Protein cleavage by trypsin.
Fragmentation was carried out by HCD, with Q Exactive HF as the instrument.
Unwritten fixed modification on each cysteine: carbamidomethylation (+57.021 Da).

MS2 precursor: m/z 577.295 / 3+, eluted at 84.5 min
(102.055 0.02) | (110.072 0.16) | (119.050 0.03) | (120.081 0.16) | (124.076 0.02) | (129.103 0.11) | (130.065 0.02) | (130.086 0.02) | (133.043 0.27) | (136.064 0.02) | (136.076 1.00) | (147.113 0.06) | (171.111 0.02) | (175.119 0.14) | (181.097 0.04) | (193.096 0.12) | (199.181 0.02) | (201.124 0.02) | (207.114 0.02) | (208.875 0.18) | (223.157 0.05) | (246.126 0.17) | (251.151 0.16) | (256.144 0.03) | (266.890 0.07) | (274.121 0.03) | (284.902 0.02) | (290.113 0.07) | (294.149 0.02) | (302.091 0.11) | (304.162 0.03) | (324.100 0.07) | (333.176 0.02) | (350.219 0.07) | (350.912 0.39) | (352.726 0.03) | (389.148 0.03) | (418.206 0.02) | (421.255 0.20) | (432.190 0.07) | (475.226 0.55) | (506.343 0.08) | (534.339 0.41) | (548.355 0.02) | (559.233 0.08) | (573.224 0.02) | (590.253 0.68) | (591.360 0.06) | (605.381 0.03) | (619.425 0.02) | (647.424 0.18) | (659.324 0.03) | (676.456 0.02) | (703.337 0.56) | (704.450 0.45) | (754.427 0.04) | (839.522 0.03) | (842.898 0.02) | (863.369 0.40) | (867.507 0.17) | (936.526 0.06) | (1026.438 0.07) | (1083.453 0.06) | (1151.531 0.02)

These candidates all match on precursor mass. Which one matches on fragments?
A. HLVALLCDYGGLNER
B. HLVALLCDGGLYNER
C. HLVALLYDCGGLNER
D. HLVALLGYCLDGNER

HLVALLGYCLDGNER, candidate D. Ion matches (b and y): 9 for A, 9 for B, 9 for C and 18 for D.

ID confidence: very high, 99%
Ions assigned: 102.055 -> imm E, 110.072 -> imm H, 133.043 -> imm C(cam), 136.076 -> imm Y, 171.111 -> internal-VA, 175.119 -> y1, 223.157 -> a2, 246.126 -> internal-CL-CO, 251.151 -> b2, 274.121 -> internal-CL, 304.162 -> y2, 324.100 -> internal-YC, 350.219 -> b3, 352.726 -> b7^2, 389.148 -> internal-CLD, 418.206 -> y3, 421.255 -> b4, 432.190 -> y7^2, 475.226 -> y4, 506.343 -> a5, 534.339 -> b5, 573.224 -> y5-NH3, 590.253 -> y5, 619.425 -> a6, 647.424 -> b6, 676.456 -> a7, 703.337 -> y6, 704.450 -> b7, 863.369 -> y7, 867.507 -> b8, 1026.438 -> y8, 1083.453 -> y9